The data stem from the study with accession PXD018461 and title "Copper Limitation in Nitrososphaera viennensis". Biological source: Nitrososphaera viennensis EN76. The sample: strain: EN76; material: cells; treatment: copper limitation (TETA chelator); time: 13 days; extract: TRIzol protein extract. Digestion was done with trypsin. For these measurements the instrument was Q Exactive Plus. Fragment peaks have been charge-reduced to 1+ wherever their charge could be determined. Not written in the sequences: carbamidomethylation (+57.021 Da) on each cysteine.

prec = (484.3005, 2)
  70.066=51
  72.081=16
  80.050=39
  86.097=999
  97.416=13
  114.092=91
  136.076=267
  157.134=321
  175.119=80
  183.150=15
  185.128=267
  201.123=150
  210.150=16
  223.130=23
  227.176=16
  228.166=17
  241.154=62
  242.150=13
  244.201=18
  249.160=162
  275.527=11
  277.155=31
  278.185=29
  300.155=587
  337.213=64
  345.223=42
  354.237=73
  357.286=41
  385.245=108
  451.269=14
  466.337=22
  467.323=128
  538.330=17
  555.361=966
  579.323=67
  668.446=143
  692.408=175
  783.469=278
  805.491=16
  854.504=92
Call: LADIPIGIR 0.99
Modified residues: none; Elemental formula: C44H78N12O12; Calculated mass: 966.5862 Da; Matched intensity: 70%; Cleavages seen: 6 of 8; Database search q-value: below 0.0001; Organism: Nitrososphaera viennensis; Neutral mass: 966.586 Da; Order not shown by the fragments: P5-I6, G7-I8
Interpreted peaks:
imm. P 70.07
imm. L/I 86.10
a2 157.13
y1 175.12
b2 185.13
y5++ 278.19
b3 300.16
y3 345.22
y5-NH3 538.33
y5 555.36
y6 668.45
y7 783.47
y8 854.50